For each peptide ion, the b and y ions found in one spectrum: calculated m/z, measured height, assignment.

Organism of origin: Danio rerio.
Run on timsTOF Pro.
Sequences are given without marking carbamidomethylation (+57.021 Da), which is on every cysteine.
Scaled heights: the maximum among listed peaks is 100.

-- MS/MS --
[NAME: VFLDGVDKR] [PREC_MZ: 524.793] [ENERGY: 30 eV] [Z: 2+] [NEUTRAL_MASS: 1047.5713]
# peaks
247.144; 5 (b2)
303.214; 33 (y2)
360.228; 7 (b3)
418.241; 6 (y3)
475.255; 13 (b4)
517.309; 7 (y4)
532.277; 4 (b5)
574.331; 73 (y5)
689.358; 100 (y6)
746.372; 4 (b7)
802.442; 66 (y7)
949.510; 9 (y8)

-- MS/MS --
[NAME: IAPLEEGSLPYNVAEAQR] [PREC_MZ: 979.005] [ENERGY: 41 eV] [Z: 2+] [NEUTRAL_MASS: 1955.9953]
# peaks
185.128; 29 (b2)
282.181; 72 (b3)
303.178; 63 (y2)
374.215; 94 (y3)
395.265; 43 (b4)
503.257; 100 (y4)
524.308; 43 (b5)
574.294; 52 (y5)
653.350; 37 (b6)
673.363; 60 (y6)
710.372; 52 (b7)
787.406; 49 (y7)
797.404; 52 (b8)
910.488; 27 (b9)
950.469; 27 (y8)
1007.541; 43 (b10)
1047.522; 61 (y9)
1304.659; 24 (y12)
1433.702; 43 (y13)

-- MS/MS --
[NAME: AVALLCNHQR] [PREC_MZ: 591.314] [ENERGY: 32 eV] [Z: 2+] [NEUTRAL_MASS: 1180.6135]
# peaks
242.150; 13 (b3)
303.178; 15 (y2)
355.234; 35 (b4)
440.236; 32 (y3)
468.318; 29 (b5)
554.279; 28 (y4)
628.349; 11 (b6)
714.310; 98 (y5)
827.394; 100 (y6)
879.451; 14 (b8)
940.478; 32 (y7)
1011.515; 36 (y8)
1110.584; 22 (y9)

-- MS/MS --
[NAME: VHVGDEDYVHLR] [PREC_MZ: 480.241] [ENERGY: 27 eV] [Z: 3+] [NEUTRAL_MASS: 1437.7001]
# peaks
237.135; 18 (b2)
262.669; 39 (y4++)
288.203; 35 (y2)
336.203; 26 (b3)
344.200; 37 (y5++)
376.664; 32 (b7++)
393.224; 17 (b4)
401.714; 34 (y6++)
425.262; 42 (y3)
466.235; 44 (y7++)
508.251; 100 (b5)
523.749; 50 (y8++)
524.330; 42 (y4)
552.259; 21 (y9++)
601.794; 32 (y10++)
637.294; 23 (b6)
670.323; 28 (y11++)
687.394; 16 (y5)
752.321; 34 (b7)
802.421; 37 (y6)
915.384; 29 (b8)
931.463; 20 (y7)
1046.490; 8 (y8)
1103.512; 21 (y9)

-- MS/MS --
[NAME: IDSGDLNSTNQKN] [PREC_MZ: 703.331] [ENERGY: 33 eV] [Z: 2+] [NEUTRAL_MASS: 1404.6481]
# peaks
373.172; 37 (b4)
389.214; 71 (y3)
488.199; 68 (b5)
503.257; 100 (y4)
601.283; 71 (b6)
604.305; 85 (y5)
691.337; 13 (y6)
715.326; 60 (b7)
802.358; 35 (b8)
805.380; 78 (y7)
903.405; 34 (b9)
918.464; 82 (y8)
1090.512; 66 (y10)
1145.507; 13 (b11)
1177.544; 69 (y11)
1292.571; 35 (y12)

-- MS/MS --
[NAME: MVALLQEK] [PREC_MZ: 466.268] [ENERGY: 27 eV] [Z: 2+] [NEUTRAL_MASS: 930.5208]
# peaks
231.116; 15 (b2)
276.155; 46 (y2)
302.153; 24 (b3)
404.214; 77 (y3)
415.237; 17 (b4)
517.298; 65 (y4)
630.382; 40 (y5)
701.419; 100 (y6)
800.488; 38 (y7)

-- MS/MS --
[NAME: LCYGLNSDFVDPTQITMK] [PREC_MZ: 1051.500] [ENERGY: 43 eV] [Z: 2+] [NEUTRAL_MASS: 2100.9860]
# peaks
274.122; 25 (b2)
278.153; 32 (y2)
379.201; 100 (y3)
437.185; 47 (b3)
492.285; 94 (y4)
494.207; 45 (b4)
607.291; 53 (b5)
620.344; 44 (y5)
721.334; 35 (b6)
721.391; 18 (y6)
808.366; 50 (b7)
818.444; 52 (y7)
923.393; 11 (b8)
933.471; 46 (y8)
1032.539; 10 (y9)
1070.461; 9 (b9)
1169.530; 24 (b10)
1179.608; 9 (y10)
1284.557; 9 (b11)
1294.635; 9 (y11)
1495.710; 19 (y13)

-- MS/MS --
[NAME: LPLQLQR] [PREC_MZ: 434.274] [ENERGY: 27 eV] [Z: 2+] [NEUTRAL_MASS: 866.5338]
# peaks
303.178; 48 (y2)
324.228; 18 (b3)
416.262; 100 (y3)
452.287; 47 (b4)
544.320; 78 (y4)
657.404; 70 (y5)
754.457; 81 (y6)

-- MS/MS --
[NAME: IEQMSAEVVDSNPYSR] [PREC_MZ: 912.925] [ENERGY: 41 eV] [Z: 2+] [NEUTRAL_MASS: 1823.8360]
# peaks
243.134; 17 (b2)
262.151; 9 (y2)
371.193; 100 (b3)
425.214; 26 (y3)
502.233; 15 (b4)
522.267; 40 (y4)
589.265; 12 (b5)
636.310; 11 (y5)
660.302; 31 (b6)
723.342; 22 (y6)
789.345; 22 (b7)
838.369; 28 (y7)
888.413; 13 (b8)
937.437; 18 (y8)
987.482; 31 (b9)
1036.506; 14 (y9)
1102.509; 6 (b10)
1165.548; 11 (y10)
1236.585; 7 (y11)
1323.618; 13 (y12)
1454.658; 6 (y13)